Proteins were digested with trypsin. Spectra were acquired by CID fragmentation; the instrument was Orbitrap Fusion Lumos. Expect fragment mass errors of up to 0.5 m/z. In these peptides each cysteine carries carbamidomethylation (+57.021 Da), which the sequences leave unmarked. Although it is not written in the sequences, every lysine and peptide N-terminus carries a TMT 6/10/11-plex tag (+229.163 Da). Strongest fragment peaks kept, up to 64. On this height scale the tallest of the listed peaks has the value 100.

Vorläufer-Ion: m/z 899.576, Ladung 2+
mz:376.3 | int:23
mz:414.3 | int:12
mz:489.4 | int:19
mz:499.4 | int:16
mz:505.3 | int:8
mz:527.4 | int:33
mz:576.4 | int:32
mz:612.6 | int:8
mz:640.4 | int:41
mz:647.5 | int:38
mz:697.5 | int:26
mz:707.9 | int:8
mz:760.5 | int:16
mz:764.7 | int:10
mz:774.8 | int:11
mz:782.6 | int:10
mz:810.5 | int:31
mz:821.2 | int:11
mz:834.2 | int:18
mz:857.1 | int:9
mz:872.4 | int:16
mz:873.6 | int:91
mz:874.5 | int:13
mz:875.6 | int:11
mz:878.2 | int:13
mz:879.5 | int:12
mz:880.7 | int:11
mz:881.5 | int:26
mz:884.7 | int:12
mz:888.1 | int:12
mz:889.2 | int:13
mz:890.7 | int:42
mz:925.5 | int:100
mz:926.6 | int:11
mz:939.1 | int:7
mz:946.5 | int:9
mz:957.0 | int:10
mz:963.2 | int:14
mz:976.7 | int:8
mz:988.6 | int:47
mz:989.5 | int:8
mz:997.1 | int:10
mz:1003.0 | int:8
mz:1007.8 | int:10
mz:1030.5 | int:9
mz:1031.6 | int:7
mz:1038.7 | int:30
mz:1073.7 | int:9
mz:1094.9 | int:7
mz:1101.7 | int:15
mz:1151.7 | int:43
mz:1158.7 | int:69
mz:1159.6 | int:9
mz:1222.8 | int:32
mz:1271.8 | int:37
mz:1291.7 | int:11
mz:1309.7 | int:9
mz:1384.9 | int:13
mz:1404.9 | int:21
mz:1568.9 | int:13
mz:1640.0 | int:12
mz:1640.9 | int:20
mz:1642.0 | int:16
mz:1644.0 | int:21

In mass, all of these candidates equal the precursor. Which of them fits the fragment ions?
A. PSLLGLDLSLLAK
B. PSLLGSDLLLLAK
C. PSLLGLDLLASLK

Pick C, PSLLGLDLLASLK. The counts of b and y ions that match are 15 for A, 9 for B and 21 for C.

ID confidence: very strong
Ion assignments: 376.3 (y1) | 489.4 (y2) | 576.4 (y3) | 647.5 (y4) | 760.5 (y5) | 873.6 (y6) | 988.6 (y7) | 1101.7 (y8) | 1158.7 (y9) | 1271.8 (y10) | 1384.9 (y11) | 414.3 (b2) | 527.4 (b3) | 640.4 (b4) | 697.5 (b5) | 810.5 (b6) | 925.5 (b7) | 1038.7 (b8) | 1151.7 (b9) | 1222.8 (b10) | 1309.7 (b11) | 1291.7 (b11-18) | 1404.9 (b12-18) | 499.4 (a3) | 890.7 (precursor-18^2) | 874.5 (y6 iso1) | 926.6 (b7 iso1) | 989.5 (y7 iso1) | 1159.6 (y9 iso1)